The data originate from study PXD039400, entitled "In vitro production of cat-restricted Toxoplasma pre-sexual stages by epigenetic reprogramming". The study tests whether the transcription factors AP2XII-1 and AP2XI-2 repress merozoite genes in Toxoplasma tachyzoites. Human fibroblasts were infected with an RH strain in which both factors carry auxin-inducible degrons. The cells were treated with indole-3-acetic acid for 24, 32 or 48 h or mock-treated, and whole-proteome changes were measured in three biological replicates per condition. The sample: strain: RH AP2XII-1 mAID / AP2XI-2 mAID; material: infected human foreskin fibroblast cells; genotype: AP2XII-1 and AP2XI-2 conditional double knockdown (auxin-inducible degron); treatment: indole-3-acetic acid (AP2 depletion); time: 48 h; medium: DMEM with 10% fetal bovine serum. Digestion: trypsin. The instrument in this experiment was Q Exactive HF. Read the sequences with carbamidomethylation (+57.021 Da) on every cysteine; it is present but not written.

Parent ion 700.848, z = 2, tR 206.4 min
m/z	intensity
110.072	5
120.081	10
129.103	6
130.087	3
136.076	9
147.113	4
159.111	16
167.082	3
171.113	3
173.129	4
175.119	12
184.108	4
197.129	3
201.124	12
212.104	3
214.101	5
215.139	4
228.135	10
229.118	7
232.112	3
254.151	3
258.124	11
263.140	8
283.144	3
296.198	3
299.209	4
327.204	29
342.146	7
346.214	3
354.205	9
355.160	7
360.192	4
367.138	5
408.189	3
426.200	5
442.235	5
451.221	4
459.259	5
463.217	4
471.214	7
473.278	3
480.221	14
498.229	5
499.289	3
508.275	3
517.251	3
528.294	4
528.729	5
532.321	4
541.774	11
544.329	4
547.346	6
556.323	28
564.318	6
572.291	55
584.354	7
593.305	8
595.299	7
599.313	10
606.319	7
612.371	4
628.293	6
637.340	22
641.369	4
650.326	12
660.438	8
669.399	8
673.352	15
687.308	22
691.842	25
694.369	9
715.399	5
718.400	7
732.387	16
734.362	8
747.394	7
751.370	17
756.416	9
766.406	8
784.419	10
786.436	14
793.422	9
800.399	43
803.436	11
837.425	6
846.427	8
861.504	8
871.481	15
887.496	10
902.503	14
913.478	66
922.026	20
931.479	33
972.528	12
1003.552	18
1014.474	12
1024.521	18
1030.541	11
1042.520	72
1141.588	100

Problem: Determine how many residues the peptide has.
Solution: The peptide has 11 residues.

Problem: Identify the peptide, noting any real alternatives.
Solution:
#1 QMVELLDFYSR, 0.99

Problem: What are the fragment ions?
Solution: y(9) = 1141.588 | y(8) = 1042.520 | y(7) = 913.478 | y(6) = 800.399 | precursor-H2O++ = 691.842 | y(5) = 687.308 | y(8)-H2O = 1024.521 | y(1) = 175.119 | imm F = 120.081 | imm Y = 136.076 | b(3)-NH3 = 342.146 | y(3)-NH3 = 408.189 | a(2) = 232.112

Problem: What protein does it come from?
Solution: Aquarius, putative (BN1205_099500, A0A0F7V597, Toxoplasma gondii), residues 647 to 657 (shared; other genes: 1).

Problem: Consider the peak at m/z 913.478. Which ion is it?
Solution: m/z 913.478 is due to y(7), that is, the last 7 residues (LLDFYSR), charge 1+.

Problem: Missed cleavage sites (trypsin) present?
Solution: Count: 0.